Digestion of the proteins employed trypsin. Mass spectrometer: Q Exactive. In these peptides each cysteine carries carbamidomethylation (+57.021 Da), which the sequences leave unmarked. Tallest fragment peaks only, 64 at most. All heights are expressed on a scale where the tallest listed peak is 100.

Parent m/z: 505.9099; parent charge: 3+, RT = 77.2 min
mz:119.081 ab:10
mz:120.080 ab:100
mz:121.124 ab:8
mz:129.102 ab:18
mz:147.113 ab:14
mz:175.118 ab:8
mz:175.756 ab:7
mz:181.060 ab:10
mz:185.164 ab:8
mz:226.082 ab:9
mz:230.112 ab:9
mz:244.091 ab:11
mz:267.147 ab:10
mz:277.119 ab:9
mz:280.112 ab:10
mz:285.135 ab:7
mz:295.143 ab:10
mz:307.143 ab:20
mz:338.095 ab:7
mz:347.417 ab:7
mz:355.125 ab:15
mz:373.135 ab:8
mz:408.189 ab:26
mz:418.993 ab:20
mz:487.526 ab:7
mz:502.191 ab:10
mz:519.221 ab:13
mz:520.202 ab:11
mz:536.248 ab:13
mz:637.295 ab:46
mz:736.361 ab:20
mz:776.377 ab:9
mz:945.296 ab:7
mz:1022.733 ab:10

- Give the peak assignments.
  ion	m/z
Imm-F	120.080
y5	637.295
y3	408.189
y2	307.143
y6	736.361
y1-H2O	129.102
b3-H2O	355.125
y1	147.113
y4	536.248
y4-NH3	519.221
b4	520.202
b2	244.091
internal FF-CO	267.147
b4-H2O	502.191
internal FF	295.143
internal TQ	230.112
b2-H2O	226.082
internal EF	277.119
b3	373.135

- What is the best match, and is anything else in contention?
  ENEFFIVTQTCK 99%